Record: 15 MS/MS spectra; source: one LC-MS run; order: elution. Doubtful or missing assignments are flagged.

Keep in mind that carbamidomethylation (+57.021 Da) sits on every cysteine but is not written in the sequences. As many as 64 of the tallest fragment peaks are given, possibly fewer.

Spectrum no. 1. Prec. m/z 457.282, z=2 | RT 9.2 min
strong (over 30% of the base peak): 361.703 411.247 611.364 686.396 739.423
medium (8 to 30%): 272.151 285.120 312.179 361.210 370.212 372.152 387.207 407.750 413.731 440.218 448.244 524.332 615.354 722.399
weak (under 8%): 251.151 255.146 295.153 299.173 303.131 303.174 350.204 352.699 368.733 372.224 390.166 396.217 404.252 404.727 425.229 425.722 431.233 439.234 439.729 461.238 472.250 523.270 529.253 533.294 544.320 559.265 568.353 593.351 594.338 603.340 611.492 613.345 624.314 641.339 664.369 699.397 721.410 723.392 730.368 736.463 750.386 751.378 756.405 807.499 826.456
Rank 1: VKAAIQAGR (confidence 90%)
Bond coverage: 6 of 8
Interpreted peaks: y3 (303.174), y4 (431.233), y5 (544.320), y6 (615.354), y7 (686.396), y8++ (407.750)

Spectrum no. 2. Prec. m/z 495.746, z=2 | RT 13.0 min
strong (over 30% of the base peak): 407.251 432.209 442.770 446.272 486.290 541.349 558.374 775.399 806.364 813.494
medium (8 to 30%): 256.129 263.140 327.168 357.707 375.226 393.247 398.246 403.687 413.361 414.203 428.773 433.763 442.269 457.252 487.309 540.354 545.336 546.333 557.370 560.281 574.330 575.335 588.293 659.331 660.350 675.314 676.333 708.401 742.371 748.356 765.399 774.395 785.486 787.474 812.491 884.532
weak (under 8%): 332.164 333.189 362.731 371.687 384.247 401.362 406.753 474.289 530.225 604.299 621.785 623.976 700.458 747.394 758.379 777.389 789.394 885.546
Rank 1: AIM[+15.9949]AMGPQR (confidence 90%)
Bond coverage: 4 of 8
Interpreted peaks: y4 (457.252), y5 (588.293), y6 (659.331), y7 (806.364), y7++ (403.687), b3 (332.164), y7-CH4SO (742.371), y7-CH4SO++ (371.687)

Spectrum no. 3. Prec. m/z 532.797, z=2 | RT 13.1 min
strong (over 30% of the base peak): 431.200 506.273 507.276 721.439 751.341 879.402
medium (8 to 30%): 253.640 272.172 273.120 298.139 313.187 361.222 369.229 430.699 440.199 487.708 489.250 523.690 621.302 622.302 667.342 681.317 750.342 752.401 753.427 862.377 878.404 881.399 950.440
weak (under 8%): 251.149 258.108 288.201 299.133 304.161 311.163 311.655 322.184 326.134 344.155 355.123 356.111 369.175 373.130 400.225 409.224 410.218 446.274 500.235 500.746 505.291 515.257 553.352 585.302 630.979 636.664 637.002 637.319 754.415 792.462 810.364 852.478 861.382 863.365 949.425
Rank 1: SNAAPAALPPR (confidence 90%)
Bond coverage: 5 of 10
Interpreted peaks: y2 (272.172), y3 (369.229), y5 (553.352), y7 (721.439), y7++ (361.222), y8 (792.462), b3 (273.120), b4 (344.155)
Probable second peptide in the scan: LAQEDPSFR/2 at m/z 531.76, with b3 (313.187), y4 (506.273), y5 (621.302), y6 (750.342), y7 (878.404)

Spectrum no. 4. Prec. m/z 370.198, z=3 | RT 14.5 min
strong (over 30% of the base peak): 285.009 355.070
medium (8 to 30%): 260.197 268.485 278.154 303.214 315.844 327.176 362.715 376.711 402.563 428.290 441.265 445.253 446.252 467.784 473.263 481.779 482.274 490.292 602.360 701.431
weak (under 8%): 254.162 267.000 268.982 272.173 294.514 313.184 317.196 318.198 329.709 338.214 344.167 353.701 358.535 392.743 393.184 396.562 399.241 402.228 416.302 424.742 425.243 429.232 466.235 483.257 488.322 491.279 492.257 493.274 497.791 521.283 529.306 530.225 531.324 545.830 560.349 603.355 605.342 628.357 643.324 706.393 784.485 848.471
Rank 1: YPAYTGLAPR (confidence 50%)
Interpreted peaks: y2 (272.173), y8 (848.471), y8++ (424.742), y9++ (473.263), y9+++ (315.844), y2-H2O (254.162)

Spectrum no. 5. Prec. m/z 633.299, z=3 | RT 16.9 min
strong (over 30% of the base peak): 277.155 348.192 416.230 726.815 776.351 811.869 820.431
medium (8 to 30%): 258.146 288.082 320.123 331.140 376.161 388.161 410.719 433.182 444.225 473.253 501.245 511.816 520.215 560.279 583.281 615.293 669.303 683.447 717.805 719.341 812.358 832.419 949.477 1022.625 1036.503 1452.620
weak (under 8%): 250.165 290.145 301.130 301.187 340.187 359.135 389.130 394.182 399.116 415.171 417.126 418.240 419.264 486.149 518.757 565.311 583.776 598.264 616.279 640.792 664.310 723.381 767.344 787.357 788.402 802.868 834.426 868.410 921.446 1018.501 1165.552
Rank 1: YLAVNGDESEPGTFKDR (confidence 90%)
Bond coverage: 12 of 16
Interpreted peaks: y2 (290.145), y3 (418.240), y4 (565.311), y6 (723.381), y7 (820.431), y7++ (410.719), y8 (949.477), y9 (1036.503), y9++ (518.757), y10 (1165.552), y10++ (583.281), y11++ (640.792), y12++ (669.303), b2 (277.155), b3 (348.192), y9-H2O (1018.501), y13-NH3++ (717.805), y14-NH3++ (767.344), y15-NH3++ (802.868), int GDES (389.130)

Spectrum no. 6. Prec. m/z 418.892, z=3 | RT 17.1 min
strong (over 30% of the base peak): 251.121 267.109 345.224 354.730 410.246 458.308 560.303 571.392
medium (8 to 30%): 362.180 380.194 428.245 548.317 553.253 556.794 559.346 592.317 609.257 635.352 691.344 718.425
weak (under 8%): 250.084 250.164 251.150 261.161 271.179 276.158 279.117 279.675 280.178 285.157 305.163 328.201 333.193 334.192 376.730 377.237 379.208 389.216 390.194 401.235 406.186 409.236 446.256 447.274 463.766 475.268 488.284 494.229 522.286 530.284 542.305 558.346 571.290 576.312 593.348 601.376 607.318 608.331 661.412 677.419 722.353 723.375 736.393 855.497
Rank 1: AAADAHGLPLYR (confidence 90%)
Bond coverage: 7 of 11
Interpreted peaks: y4 (548.317), y5 (661.412), y6 (718.425), y7 (855.497), y7++ (428.245), y8++ (463.766), y10++ (556.794), y11++ (592.317)

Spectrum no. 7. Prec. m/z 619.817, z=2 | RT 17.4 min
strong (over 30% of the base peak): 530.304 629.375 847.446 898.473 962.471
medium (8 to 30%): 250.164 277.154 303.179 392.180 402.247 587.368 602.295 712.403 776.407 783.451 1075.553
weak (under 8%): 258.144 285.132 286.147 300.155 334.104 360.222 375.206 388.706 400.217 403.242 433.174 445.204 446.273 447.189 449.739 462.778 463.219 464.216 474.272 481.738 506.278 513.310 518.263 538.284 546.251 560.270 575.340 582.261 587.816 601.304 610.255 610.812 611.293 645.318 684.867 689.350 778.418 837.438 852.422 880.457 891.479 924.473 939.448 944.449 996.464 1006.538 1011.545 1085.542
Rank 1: YLDAM[+15.9949]VQVQR (confidence 90%)
Bond coverage: 8 of 9
Interpreted peaks: y2 (303.179), y3 (402.247), y4 (530.304), y5 (629.375), y6 (776.407), y6++ (388.706), y7 (847.446), y8 (962.471), y8++ (481.738), y9 (1075.553), y9++ (538.284), b2 (277.154), b3 (392.180), b4 (463.219), b5 (610.255), y2-NH3 (286.147), y7-CH4SO (783.451), y8-CH4SO (898.473), y8-H2O (944.449), y8-CH4SO++ (449.739), b4-H2O (445.204), b5-CH4SO (546.251), a5 (582.261), prec-CH4SO++ (587.816), prec-H2O++ (610.812), prec-NH3++ (611.293), int LDA (300.155), int DAM[+15.9949] (334.104), int DAM[+15.9949]V (433.174), int LDAM[+15.9949] (447.189)

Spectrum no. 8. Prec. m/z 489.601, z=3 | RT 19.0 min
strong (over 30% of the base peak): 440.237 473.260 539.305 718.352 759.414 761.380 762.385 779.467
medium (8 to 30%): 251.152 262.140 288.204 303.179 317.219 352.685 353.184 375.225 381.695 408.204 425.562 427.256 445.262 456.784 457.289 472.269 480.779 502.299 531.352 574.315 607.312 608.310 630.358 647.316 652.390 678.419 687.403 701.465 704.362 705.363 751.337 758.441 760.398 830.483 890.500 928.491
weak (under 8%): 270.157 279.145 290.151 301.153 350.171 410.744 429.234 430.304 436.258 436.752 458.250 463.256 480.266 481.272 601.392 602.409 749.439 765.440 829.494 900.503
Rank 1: LDRFDAPLVHQR (confidence 99%)
Bond coverage: 6 of 11
Interpreted peaks: y2 (303.179), y3 (440.237), y4 (539.305), y4++ (270.157), y5 (652.390), y6 (749.439), y6++ (375.225), y7++ (410.744), b5 (647.316), b6 (718.352), b7++ (408.204), b8 (928.491)

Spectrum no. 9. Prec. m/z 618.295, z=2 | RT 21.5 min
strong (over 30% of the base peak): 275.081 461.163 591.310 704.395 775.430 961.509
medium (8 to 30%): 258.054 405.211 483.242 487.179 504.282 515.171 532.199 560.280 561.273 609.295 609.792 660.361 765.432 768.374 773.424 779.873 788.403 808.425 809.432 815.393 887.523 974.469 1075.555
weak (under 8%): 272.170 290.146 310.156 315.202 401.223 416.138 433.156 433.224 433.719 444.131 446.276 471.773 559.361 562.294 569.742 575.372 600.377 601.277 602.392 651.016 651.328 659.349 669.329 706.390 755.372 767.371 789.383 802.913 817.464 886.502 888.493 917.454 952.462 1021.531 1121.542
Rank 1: CNWAISVTER (confidence 99%)
Bond coverage: 7 of 9
Interpreted peaks: y3 (405.211), y4 (504.282), y5 (591.310), y6 (704.395), y7 (775.430), y8 (961.509), y9 (1075.555), b2 (275.081), b3 (461.163), b4 (532.199), b2-NH3 (258.054), b3-NH3 (444.131), b4-NH3 (515.171), prec-H2O++ (609.295), prec-NH3++ (609.792)

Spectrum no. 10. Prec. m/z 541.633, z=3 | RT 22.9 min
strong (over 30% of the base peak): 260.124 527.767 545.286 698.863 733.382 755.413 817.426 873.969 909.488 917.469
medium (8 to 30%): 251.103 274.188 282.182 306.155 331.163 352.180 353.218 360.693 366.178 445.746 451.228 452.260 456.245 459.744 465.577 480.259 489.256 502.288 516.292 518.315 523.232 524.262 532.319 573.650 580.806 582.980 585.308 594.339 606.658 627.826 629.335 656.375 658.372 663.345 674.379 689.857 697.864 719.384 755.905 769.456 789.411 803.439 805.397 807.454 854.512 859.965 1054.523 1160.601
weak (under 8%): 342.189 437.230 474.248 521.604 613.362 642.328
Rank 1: LLAASLHGADASLEVR (confidence 99%)
Bond coverage: 8 of 15
Interpreted peaks: y2 (274.188), y6 (674.379), y7 (789.411), y9 (917.469), y10 (1054.523), y10++ (527.767), y12++ (627.826), y13++ (663.345), y14++ (698.863), y6-H2O (656.375), y14-H2O++ (689.857), b12-H2O++ (545.286)

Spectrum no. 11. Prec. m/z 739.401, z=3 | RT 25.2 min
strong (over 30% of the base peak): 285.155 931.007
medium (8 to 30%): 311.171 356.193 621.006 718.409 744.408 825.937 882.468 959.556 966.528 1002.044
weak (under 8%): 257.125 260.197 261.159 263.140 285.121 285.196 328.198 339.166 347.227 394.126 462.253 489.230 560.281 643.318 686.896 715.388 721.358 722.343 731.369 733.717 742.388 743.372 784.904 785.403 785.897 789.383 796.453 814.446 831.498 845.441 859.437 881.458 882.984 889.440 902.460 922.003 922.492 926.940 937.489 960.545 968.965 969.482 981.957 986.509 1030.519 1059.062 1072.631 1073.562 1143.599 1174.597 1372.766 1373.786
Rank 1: VNAAPLYDGDKIQIGSNTVLK (confidence 99%)
Bond coverage: 13 of 20
Interpreted peaks: y2 (260.197), y7 (718.409), y8 (831.498), y9 (959.556), y10 (1072.631), y13 (1372.766), y13++ (686.896), y14++ (744.408), y15++ (825.937), y16++ (882.468), y17++ (931.007), y18++ (966.528), y19++ (1002.044), y20++ (1059.062), b3 (285.155), b4 (356.193), y17-H2O++ (922.003), y17-NH3++ (922.492), b4-NH3 (339.166), a4 (328.198), prec-NH3+++ (733.717), int NAA (257.125), int PLYD (489.230)

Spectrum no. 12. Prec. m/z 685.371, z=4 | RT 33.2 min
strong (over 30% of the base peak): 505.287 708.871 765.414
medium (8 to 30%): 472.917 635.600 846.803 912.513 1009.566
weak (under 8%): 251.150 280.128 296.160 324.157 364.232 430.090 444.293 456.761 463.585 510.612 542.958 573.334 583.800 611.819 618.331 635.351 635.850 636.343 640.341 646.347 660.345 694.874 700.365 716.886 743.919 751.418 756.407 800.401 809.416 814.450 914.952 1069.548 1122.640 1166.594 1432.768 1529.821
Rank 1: EAPPTFQQVRPDLHIPPEIEAVVR (confidence 90%)
Bond coverage: 7 of 23
Interpreted peaks: y4 (444.293), y5 (573.334), y8 (912.513), y8++ (456.761), y9 (1009.566), y9++ (505.287), y10 (1122.640), y21+++ (814.450), y22+++ (846.803), y22++++ (635.351), b3-H2O (280.128), b14-NH3++ (800.401), int LH (251.150), int PPT (296.160), int PPE (324.157), int LHI (364.232), y22++++ isotope (635.600), y22++++ 2nd isotope (635.850)

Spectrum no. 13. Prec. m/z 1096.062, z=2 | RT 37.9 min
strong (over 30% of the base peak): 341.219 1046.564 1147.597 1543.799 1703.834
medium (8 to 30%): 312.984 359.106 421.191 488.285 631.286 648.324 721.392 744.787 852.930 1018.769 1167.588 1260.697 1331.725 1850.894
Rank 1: NLLFCPDAITPEVMGSLSVK (confidence 90%)
Bond coverage: 8 of 19
Interpreted peaks: y7 (721.392), y10 (1046.564), y11 (1147.597), y12 (1260.697), y13 (1331.725), y15 (1543.799), y16 (1703.834), y17 (1850.894), b3 (341.219), b4 (488.285), b5 (648.324), b5-NH3 (631.286), int LFC (421.191)

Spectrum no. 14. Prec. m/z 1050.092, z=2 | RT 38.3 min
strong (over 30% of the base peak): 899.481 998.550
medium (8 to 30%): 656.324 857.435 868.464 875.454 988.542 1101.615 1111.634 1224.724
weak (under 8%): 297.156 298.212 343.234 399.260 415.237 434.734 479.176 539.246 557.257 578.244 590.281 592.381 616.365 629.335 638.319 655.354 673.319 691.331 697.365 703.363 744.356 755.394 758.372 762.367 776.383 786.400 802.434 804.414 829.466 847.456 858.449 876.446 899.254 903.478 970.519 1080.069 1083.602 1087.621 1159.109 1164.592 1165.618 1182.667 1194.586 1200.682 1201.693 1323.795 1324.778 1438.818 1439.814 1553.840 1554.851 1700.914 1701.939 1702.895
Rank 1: LALTFDDVLLVPGESSVVPK (confidence 90%)
Bond coverage: 12 of 19
Interpreted peaks: y3 (343.234), y6 (616.365), y8 (802.434), y9 (899.481), y10 (998.550), y11 (1111.634), y12 (1224.724), y13 (1323.795), y14 (1438.818), y15 (1553.840), y16 (1700.914), b3 (298.212), b4 (399.260), b7 (776.383), b8 (875.454), b9 (988.542), b10 (1101.615), b11 (1200.682), b7-H2O (758.372), b8-H2O (857.435), b9-H2O (970.519), b10-H2O (1083.602), b11-H2O (1182.667), a8 (847.456), int TFDD (479.176), int PGESSV (557.257), b11 isotope (1201.693), y14 isotope (1439.814), y15 isotope (1554.851)

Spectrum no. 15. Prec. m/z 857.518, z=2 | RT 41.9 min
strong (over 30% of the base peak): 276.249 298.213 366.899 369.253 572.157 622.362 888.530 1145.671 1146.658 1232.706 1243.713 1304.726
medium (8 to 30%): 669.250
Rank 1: LALLASGSIPLLFSGVR (confidence 90%)
Bond coverage: 4 of 16
Interpreted peaks: y8 (888.530), y11 (1145.671), y12 (1232.706), b3 (298.213)

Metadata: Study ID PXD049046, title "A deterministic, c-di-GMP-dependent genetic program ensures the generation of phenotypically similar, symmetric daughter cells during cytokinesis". Organism of origin: Myxococcus xanthus. Recorded for this sample: material: cells; treatment: biotin 100 µM and cephalexin 35 µg/ml; time: 4 h; medium: 1% CTT liquid medium; extract: streptavidin enrichment of biotinylated proteins, on-bead tryptic digest. Enzymatic digestion was performed using trypsin. Acquisition details: instrument Orbitrap Exploris 480, fragmentation HCD.